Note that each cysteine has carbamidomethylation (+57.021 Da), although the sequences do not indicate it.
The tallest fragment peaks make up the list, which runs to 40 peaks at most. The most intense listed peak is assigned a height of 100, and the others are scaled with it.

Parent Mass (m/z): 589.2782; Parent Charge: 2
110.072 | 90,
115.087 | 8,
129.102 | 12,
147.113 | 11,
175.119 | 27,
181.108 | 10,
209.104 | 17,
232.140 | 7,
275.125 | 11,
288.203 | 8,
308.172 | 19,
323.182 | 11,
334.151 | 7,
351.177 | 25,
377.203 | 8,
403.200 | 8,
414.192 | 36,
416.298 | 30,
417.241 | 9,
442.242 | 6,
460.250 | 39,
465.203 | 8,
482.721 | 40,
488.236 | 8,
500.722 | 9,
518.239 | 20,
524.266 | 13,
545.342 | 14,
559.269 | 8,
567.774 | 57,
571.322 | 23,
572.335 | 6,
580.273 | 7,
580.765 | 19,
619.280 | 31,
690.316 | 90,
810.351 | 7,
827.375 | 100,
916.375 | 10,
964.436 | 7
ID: [Carbamyl]-VAHHASENNR (99%)
Mods: carbamylation on the N-terminus
Mass error: +2.9 ppm
Matched intensity: 66%
Protein: Adenosine kinase (ADK, P55263)
Protein positions: 199-208
Precursor neutral mass: 1176.542 Da
Ions assigned: 175.119 is y1, 403.200 is y3, 619.280 is y5, 690.316 is y6, 827.375 is y7, 414.192 is y7^2, 964.436 is y8, 482.721 is y8^2, 518.239 is y9^2, 351.177 is b3, 488.236 is b4, 559.269 is b5, 810.351 is y7-NH3, 115.087 is a1, 323.182 is a3, 580.273 is parent-H2O^2, 580.765 is parent-NH3^2, 181.108 is AH-CO internal, 209.104 is AH internal, 275.125 is HH internal, 110.072 is immonium H

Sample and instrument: Taxon: Homo sapiens. Enzyme: trypsin. Tandem mass spectra were obtained by HCD.